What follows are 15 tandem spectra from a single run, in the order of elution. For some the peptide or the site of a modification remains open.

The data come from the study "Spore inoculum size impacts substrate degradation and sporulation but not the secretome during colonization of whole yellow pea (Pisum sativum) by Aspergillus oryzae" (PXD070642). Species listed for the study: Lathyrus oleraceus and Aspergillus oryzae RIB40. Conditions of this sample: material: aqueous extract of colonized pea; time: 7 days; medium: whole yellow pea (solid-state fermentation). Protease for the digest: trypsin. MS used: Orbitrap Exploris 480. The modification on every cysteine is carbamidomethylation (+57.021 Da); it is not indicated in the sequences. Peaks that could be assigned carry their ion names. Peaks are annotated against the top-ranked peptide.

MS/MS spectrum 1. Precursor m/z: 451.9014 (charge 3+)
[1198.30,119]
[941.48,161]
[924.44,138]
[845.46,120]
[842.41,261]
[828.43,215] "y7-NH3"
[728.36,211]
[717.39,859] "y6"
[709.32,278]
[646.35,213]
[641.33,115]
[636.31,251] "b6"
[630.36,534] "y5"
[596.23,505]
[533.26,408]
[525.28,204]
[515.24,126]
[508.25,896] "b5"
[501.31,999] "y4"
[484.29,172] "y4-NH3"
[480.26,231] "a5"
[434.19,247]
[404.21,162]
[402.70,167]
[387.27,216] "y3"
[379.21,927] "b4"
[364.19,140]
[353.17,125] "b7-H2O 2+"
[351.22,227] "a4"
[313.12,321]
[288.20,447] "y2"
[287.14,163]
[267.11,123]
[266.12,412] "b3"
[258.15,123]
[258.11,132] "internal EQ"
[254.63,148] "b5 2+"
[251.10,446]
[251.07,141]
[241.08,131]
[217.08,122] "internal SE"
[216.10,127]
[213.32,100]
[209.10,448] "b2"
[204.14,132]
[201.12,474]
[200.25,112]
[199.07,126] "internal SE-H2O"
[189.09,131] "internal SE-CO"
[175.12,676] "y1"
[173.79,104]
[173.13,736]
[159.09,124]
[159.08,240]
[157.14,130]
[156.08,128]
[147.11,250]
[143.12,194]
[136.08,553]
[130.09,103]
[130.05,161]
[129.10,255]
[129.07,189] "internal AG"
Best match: HAGLEQSENVLR isolated at M+1
Probability correct: 99%
Not ruled out: n/a
From protein: DNA, SC001 (AO090001000325, Q2UNK7)
Residues: 231-242
Measured neutral mass: 1352.682 Da (M+1 peak)

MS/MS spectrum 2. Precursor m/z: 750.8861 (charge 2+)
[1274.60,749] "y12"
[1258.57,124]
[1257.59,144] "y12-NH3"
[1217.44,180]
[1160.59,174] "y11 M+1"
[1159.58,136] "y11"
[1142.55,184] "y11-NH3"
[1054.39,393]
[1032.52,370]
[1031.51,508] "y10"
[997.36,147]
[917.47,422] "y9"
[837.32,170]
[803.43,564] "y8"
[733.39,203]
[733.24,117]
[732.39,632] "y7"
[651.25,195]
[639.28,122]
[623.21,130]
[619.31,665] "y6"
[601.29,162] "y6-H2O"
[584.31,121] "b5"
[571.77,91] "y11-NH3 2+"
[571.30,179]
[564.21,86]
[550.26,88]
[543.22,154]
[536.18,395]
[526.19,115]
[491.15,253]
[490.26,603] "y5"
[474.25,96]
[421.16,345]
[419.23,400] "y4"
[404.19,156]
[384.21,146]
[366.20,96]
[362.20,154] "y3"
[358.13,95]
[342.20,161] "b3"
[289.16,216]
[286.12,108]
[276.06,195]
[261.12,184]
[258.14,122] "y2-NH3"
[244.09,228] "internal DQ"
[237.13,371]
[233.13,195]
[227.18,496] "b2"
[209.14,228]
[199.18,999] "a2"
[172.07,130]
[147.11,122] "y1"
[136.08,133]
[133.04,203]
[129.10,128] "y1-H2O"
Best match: ILDQNNAIEAGSQK
Probability correct: 99%
Not ruled out: n/a
From protein: Carboxypeptidase (AO090012000706, Q2UC77)
Residues: 210-223
Measured neutral mass: 1499.758 Da

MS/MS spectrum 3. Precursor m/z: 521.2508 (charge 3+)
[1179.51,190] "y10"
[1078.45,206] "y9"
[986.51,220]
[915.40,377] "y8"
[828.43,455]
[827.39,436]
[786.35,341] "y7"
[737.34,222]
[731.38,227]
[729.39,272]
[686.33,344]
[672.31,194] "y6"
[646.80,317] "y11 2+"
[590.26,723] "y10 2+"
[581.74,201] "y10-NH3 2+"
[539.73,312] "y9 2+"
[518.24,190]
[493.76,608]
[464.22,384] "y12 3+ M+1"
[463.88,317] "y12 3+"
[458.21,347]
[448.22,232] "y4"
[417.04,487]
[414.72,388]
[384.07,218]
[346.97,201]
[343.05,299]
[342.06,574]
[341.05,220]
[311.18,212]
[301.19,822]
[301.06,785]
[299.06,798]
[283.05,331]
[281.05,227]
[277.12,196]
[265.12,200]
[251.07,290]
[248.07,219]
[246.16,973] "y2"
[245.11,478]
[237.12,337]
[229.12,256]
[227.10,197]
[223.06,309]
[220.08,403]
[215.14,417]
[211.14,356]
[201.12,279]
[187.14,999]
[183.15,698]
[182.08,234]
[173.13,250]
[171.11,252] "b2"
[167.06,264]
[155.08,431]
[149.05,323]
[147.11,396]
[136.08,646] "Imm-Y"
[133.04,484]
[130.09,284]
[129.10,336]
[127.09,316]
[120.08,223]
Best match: LGPLTYENSHSDAR isolated at M+2
Probability correct: 90%
Not ruled out: n/a
From protein: DNA, SC005 (AO090005001384, Q2UQ56)
Residues: 40-53
Measured neutral mass: 1560.731 Da (M+2 peak)

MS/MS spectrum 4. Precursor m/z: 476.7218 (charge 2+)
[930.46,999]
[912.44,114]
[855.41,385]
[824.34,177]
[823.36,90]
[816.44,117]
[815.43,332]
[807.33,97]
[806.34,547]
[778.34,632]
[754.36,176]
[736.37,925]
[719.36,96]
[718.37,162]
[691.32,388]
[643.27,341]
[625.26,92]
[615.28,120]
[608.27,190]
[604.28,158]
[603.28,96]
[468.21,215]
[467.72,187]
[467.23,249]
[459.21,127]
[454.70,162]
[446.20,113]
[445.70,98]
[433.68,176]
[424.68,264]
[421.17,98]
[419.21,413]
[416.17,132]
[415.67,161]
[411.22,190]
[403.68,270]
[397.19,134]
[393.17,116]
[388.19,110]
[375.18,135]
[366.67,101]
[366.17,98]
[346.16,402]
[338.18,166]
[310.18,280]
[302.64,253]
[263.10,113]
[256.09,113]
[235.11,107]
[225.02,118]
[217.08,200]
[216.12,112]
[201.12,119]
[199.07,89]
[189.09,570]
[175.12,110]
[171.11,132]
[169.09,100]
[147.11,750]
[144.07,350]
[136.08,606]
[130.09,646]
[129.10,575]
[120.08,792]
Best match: no confident match
Measured neutral mass: 951.429 Da

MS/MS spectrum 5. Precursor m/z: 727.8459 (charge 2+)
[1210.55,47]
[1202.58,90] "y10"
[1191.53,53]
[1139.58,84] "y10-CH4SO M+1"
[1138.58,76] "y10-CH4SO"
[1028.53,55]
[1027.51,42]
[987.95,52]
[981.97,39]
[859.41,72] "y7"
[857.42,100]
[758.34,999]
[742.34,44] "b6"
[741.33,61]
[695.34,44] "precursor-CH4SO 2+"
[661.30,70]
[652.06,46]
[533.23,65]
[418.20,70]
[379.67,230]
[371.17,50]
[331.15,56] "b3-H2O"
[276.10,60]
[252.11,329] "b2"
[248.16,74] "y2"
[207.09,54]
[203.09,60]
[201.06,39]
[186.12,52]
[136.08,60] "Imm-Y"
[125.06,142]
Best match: HNPM[+15.9949]VFYDSVTK isolated at M+1
Probability correct: 65%
Not ruled out: n/a
Measured neutral mass: 1453.677 Da (M+1 peak)

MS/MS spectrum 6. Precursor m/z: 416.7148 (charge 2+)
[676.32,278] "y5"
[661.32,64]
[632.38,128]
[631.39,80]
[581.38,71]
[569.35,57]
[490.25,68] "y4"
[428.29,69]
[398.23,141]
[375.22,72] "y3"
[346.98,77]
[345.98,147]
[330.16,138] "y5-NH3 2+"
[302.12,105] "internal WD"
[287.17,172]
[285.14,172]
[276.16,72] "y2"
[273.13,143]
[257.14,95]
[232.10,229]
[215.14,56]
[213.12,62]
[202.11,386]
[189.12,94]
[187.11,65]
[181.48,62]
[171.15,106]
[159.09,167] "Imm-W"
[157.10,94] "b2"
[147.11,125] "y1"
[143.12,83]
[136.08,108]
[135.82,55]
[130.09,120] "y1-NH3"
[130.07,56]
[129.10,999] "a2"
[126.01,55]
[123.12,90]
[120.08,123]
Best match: GVWDVEK
Probability correct: 99%
Not ruled out: n/a
From protein: DNA, SC023 (AO090023000900, Q2UGB8)
Residues: 111-117
Measured neutral mass: 831.415 Da

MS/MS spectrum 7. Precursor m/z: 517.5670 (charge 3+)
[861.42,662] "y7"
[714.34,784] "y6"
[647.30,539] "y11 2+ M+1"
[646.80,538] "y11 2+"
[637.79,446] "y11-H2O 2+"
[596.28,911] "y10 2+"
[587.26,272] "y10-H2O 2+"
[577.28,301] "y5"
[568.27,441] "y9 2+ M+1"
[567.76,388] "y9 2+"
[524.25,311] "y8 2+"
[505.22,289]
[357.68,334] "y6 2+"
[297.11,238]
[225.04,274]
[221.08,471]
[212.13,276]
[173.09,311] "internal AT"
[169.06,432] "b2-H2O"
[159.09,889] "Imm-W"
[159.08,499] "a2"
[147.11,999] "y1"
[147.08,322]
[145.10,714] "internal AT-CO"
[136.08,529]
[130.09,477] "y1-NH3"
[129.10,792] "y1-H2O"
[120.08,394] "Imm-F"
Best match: EGATGSWFHDESVK isolated at M+1
Probability correct: 99%
Not ruled out: n/a
From protein: DNA, SC102 (AO090102000117, Q2UB42)
Residues: 77-90
Measured neutral mass: 1549.679 Da (M+1 peak)

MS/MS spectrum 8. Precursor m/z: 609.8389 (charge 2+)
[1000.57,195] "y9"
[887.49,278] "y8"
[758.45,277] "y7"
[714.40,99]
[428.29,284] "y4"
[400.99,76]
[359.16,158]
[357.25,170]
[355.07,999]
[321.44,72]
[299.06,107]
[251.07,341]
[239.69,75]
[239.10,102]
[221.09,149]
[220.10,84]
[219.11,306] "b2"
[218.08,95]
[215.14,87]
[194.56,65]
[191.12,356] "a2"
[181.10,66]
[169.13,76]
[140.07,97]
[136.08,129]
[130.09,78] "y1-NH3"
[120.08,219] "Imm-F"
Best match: AFIETQTPIAK
Probability correct: 90%
Not ruled out: n/a
From protein: glucan 1,4-alpha-glucosidase (AO090003000321, Q2ULP9)
Residues: 32-42
Measured neutral mass: 1217.663 Da

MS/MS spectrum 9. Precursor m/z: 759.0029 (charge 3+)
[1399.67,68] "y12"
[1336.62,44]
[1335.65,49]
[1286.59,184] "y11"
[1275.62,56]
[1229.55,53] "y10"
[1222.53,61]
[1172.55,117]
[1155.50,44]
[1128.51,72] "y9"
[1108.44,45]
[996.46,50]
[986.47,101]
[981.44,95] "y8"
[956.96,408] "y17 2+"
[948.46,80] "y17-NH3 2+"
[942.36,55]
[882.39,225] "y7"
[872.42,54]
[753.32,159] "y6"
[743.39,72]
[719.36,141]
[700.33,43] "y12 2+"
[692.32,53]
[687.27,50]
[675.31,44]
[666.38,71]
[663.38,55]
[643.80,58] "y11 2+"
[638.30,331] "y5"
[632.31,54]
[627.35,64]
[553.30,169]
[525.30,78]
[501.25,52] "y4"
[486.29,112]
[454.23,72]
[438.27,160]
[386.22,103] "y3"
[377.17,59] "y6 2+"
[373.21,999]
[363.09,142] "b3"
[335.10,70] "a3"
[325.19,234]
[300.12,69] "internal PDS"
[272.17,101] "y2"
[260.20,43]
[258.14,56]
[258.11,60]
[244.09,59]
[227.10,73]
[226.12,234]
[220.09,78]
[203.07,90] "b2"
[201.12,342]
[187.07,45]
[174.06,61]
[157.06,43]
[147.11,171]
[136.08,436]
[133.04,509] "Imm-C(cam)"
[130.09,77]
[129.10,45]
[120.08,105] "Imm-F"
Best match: SDCPDSTLLGTFVEN[+0.9840]HDNPR
Probability correct: 99%
Not ruled out: n/a
Measured neutral mass: 2273.987 Da

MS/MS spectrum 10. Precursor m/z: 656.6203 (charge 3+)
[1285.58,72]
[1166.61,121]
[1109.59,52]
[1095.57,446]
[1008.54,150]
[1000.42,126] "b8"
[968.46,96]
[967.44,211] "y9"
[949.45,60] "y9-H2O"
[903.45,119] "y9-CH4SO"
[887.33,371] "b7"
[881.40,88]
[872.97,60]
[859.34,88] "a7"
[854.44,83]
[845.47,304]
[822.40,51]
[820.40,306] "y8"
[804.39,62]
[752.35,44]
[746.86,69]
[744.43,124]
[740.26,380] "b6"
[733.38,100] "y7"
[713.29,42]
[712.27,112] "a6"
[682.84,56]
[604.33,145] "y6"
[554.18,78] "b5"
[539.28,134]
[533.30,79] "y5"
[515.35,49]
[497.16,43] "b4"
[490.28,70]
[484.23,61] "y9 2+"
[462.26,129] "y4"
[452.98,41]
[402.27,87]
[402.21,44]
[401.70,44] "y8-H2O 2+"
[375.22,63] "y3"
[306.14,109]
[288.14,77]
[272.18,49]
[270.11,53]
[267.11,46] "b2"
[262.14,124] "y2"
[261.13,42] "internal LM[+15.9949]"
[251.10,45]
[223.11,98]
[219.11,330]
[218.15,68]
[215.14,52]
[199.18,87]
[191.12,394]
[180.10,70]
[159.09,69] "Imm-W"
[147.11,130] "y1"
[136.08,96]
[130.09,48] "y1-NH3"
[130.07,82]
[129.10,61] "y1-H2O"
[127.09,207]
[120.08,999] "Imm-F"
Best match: HEDDGWFLM[+15.9949]SEAASIDK isolated at M+1
Probability correct: 99%
Not ruled out: n/a
From protein: alkaline phosphatase (AO090012000725, Q2UC62)
Residues: 424-440
Measured neutral mass: 1966.839 Da (M+1 peak)

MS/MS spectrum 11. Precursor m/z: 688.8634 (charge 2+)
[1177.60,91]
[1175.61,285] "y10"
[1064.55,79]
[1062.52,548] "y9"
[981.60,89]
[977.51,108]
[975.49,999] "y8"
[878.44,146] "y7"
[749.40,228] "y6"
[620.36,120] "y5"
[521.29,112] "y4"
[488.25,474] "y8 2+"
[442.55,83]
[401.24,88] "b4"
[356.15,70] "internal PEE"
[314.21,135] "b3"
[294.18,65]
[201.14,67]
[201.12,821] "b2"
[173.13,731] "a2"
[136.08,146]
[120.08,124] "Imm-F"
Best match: SILSPEEVAQFR isolated at M+1
Probability correct: 99%
Not ruled out: n/a
From protein: DNA, SC012 (AO090012000227, Q2UDC5)
Residues: 22-33
Measured neutral mass: 1375.712 Da (M+1 peak)

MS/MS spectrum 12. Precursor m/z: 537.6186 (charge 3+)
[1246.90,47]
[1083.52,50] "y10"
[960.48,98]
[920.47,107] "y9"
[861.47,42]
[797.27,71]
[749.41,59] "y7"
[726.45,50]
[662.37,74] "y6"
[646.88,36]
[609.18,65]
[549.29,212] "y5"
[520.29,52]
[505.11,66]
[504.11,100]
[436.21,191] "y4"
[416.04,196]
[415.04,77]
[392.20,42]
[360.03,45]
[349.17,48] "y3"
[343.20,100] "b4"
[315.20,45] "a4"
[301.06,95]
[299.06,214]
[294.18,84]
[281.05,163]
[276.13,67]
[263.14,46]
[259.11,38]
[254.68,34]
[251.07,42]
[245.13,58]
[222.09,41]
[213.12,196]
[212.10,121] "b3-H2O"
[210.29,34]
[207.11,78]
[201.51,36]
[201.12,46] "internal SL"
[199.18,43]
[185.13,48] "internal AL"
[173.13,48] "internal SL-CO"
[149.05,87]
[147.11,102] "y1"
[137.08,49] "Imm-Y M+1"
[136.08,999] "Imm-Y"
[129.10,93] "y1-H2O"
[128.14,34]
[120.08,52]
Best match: ASALIAYGNSLISSDK isolated at M+1
Probability correct: 99%
Not ruled out: n/a
From protein: glucan 1,4-alpha-glucosidase (AO090003000321, Q2ULP9)
Residues: 159-174
Measured neutral mass: 1609.834 Da (M+1 peak)

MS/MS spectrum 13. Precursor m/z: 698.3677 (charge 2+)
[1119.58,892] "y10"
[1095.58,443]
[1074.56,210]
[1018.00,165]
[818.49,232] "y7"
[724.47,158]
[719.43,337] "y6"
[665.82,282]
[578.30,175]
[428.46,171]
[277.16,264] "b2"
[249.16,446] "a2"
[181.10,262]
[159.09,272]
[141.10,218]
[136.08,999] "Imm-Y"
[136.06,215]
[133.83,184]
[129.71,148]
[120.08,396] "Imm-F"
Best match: YLGEDVFIQGVR
Probability correct: 60%
Not ruled out: n/a
Measured neutral mass: 1394.721 Da

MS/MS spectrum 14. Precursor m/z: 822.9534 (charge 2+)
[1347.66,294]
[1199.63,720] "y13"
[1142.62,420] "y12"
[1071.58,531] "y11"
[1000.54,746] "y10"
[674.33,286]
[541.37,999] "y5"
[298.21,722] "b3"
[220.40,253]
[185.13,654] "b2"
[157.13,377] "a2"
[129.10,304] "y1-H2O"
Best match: ALLFGAAGSAEDPVVVK isolated at M+1
Probability correct: 90%
Not ruled out: n/a
From protein: Aminopeptidase (AO090023000645, Q2UGZ9)
Residues: 668-684
Measured neutral mass: 1643.892 Da (M+1 peak)

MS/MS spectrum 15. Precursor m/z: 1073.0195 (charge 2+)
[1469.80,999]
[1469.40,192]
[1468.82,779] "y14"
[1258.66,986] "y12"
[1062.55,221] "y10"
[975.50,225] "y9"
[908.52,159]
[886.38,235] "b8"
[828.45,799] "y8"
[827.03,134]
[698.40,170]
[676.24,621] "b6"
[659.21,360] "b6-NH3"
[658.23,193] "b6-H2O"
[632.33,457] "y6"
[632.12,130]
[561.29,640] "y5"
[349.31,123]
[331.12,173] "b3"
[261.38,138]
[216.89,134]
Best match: DNTCNAPIPVSFPVAPTDTK isolated at M+1
Probability correct: 90%
Not ruled out: n/a
From protein: DNA, SC005 (AO090005001484, Q2UPW2)
Residues: 633-652
Measured neutral mass: 2144.024 Da (M+1 peak)